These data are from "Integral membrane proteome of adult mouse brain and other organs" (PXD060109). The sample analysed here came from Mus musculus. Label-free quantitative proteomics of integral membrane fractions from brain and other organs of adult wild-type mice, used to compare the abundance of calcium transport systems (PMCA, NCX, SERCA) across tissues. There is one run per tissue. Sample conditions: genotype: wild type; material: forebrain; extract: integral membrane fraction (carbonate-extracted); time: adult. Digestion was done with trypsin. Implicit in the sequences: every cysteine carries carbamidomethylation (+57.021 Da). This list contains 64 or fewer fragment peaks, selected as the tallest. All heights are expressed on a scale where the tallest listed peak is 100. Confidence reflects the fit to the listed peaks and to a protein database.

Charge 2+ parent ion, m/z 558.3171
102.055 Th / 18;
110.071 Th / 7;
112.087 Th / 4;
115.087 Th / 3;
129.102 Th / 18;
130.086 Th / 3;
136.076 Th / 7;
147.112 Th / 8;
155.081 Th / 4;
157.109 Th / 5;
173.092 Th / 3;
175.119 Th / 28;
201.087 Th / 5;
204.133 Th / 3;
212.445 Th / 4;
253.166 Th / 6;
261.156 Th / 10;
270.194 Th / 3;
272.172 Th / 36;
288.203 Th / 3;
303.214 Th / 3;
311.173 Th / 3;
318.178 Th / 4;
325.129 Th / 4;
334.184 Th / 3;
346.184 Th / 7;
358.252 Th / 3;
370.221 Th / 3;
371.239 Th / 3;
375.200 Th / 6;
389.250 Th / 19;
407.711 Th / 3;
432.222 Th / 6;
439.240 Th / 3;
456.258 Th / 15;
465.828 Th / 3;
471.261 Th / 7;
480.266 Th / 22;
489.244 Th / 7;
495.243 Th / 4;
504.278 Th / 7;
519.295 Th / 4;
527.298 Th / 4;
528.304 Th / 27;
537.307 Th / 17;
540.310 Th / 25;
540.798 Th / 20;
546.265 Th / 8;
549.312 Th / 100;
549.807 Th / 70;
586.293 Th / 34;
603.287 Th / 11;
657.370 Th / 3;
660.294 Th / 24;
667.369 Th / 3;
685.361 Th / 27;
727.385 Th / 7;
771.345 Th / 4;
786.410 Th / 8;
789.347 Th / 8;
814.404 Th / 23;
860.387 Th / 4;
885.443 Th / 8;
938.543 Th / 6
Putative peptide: IRADRDTIR - confident, 99%
Modifications: none; Calculated mass: 1114.6207 Da; Mass error: -0.9 ppm; Matched intensity: 36%; Organism: Mus musculus; Measured neutral mass: 1114.620 Da
Peak assignments:
immonium R-NH3: 112.087
y1-H2O: 157.109
y1: 175.119
b2-NH3: 253.166
b2: 270.194
y2: 288.203
y3-H2O: 371.239
y3: 389.250
b4: 456.258
b8^2: 471.261
y4: 504.278
precursor-H2O^2: 549.312
precursor-NH3^2: 549.807
b6: 727.385